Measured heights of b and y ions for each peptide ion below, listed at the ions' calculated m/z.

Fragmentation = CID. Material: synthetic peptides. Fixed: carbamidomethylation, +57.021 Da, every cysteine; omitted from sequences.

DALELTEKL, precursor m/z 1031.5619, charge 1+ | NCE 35
300.155|5.97 [b3]
389.239|7.46 [y3]
429.198|41.80 [b4]
490.287|46.26 [y4]
542.282|41.80 [b5]
603.371|53.71 [y5]
643.330|50.73 [b6]
732.414|29.86 [y6]
772.372|58.20 [b7]
845.498|22.39 [y7]
900.467|32.84 [b8]
916.535|100.00 [y8]

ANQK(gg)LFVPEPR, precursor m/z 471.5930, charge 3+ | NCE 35
249.637|36.01 [y4^2]
272.172|7.00 [y2]
299.171|7.00 [y5^2]
314.146|1.00 [b3]
335.188|3.00 [b5^2]
372.706|2.00 [y6^2]
401.214|2.00 [y3]
408.722|9.00 [b6^2]
458.256|83.98 [b7^2]
498.267|100.00 [y4]
550.317|1.00 [y8^2]
597.336|7.00 [y5]
614.346|2.00 [y9^2]
669.368|3.00 [b5]
744.404|3.00 [y6]
816.436|6.00 [b6]
915.505|10.00 [b7]

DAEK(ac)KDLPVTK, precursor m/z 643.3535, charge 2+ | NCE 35
187.071|2.00 [b2]
248.160|18.01 [y2]
316.114|5.00 [b3]
347.229|3.00 [y3]
444.282|74.02 [y4]
470.243|2.00 [b8^2]
486.219|35.01 [b4]
550.322|22.00 [y9^2]
557.366|89.99 [y5]
570.301|3.00 [b10^2]
585.840|50.98 [y10^2]
614.314|20.00 [b5]
672.393|35.01 [y6]
729.341|77.98 [b6]
842.425|100.00 [b7]
939.478|3.00 [b8]
970.593|14.00 [y8]
1038.547|30.00 [b9]
1099.636|2.00 [y9]
1139.594|13.00 [b10]

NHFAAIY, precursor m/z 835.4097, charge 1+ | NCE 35
252.109|2.00 [b2]
399.178|9.00 [b3]
470.215|10.00 [b4]
541.252|36.01 [b5]
584.308|2.00 [y5]
654.336|100.00 [b6]
721.367|2.00 [y6]

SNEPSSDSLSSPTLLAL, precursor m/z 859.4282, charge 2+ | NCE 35
316.223|3.00 [y3]
429.307|3.00 [y4]
515.210|6.00 [b5]
602.242|3.00 [b6]
627.408|85.01 [y6]
714.440|89.01 [y7]
801.472|20.00 [y8]
804.301|10.00 [b8]
914.556|12.00 [y9]
1001.588|6.00 [y10]
1004.417|100.00 [b10]
1091.449|52.00 [b11]
1116.615|2.00 [y11]
1289.549|3.00 [b13]
1290.679|2.00 [y13]
1387.731|2.00 [y14]
1402.633|10.00 [b14]
1515.717|7.00 [b15]
1516.774|4.00 [y15]

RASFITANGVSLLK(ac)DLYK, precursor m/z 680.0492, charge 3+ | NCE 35
228.146|2.00 [b2]
269.647|1.00 [y4^2]
310.176|36.01 [y2]
338.692|3.00 [b6^2]
354.700|3.00 [y5^2]
374.211|1.00 [b7^2]
411.242|3.00 [y6^2]
423.260|7.00 [y3]
431.233|4.00 [b8^2]
459.743|11.00 [b9^2]
462.246|2.00 [b4]
467.784|4.00 [y7^2]
509.277|13.00 [b10^2]
511.300|13.00 [y8^2]
538.287|24.00 [y4]
552.793|6.00 [b11^2]
560.834|6.00 [y9^2]
575.330|5.00 [b5]
589.345|15.00 [y10^2]
609.336|15.00 [b12^2]
646.366|7.00 [y11^2]
665.878|30.00 [b13^2]
708.393|26.00 [y5]
732.409|4.00 [y13^2]
747.415|6.00 [b7]
750.930|20.00 [b14^2]
788.951|3.00 [y14^2]
808.444|22.00 [b15^2]
821.477|26.00 [y6]
861.458|7.00 [b8]
864.986|100.00 [b16^2]
906.001|5.00 [y16^2]
918.479|10.00 [b9]
934.561|15.00 [y7]
941.520|2.00 [y17^2]
946.517|87.99 [b17^2]
1017.548|9.00 [b10]
1021.593|26.00 [y8]
1104.580|1.00 [b11]
1120.661|1.00 [y9]
1217.664|3.00 [b12]

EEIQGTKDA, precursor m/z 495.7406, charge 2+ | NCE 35
205.082|20.63 [y2]
259.092|9.52 [b2]
310.156|4.76 [y6^2]
333.177|50.78 [y3]
366.698|20.63 [y7^2]
372.177|6.35 [b3]
431.219|3.17 [y8^2]
434.225|12.70 [y4]
451.217|100.00 [b8^2]
491.246|6.35 [y5]
557.257|1.59 [b5]
619.305|38.09 [y6]
658.304|4.76 [b6]
732.389|14.28 [y7]
786.399|12.70 [b7]
901.426|4.76 [b8]

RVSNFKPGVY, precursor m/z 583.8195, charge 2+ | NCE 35
182.081|2.00 [y1]
256.177|1.00 [b2]
281.150|7.00 [y2]
338.171|3.00 [y3]
343.209|2.00 [b3]
415.238|6.00 [b7^2]
435.224|48.00 [y4]
443.748|4.00 [b8^2]
457.252|6.00 [b4]
493.283|14.00 [b9^2]
563.319|4.00 [y5]
604.320|20.00 [b5]
732.415|100.00 [b6]
886.489|2.00 [b8]

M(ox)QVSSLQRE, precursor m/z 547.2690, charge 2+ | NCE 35
276.101|34.01 [b2]
304.162|17.00 [y2]
375.170|45.00 [b3]
409.722|3.00 [y7^2]
432.220|25.00 [y3]
462.202|9.00 [b4]
473.751|31.01 [y8^2]
632.336|18.99 [y5]
662.318|3.00 [b6]
719.368|100.00 [y6]
790.376|4.00 [b7]
818.437|54.98 [y7]
946.477|1.00 [b8]

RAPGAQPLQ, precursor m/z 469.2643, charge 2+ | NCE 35
147.076|17.00 [y1]
228.146|16.00 [b2]
260.160|2.00 [y2]
339.688|12.00 [b7^2]
357.213|93.99 [y3]
382.220|9.00 [b4]
396.230|27.00 [b8^2]
453.257|14.00 [b5]
485.272|12.00 [y4]
581.315|100.00 [b6]
710.383|23.00 [y7]
791.452|64.01 [b8]

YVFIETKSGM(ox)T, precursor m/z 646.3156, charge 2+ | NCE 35
263.139|32.01 [b2]
267.101|3.00 [y2]
324.122|1.00 [y3]
410.207|37.99 [b3]
411.154|18.99 [y4]
441.715|2.00 [y8^2]
513.269|4.00 [b9^2]
515.250|34.01 [y9^2]
523.292|29.00 [b4]
539.249|52.00 [y5]
564.784|4.00 [y10^2]
586.786|64.99 [b10^2]
640.297|16.00 [y6]
652.334|5.00 [b5]
753.382|18.01 [b6]
769.340|93.99 [y7]
881.477|20.00 [b7]
882.424|58.01 [y8]
968.509|6.00 [b8]
1025.530|9.00 [b9]
1029.492|100.00 [y9]
1172.566|3.00 [b10]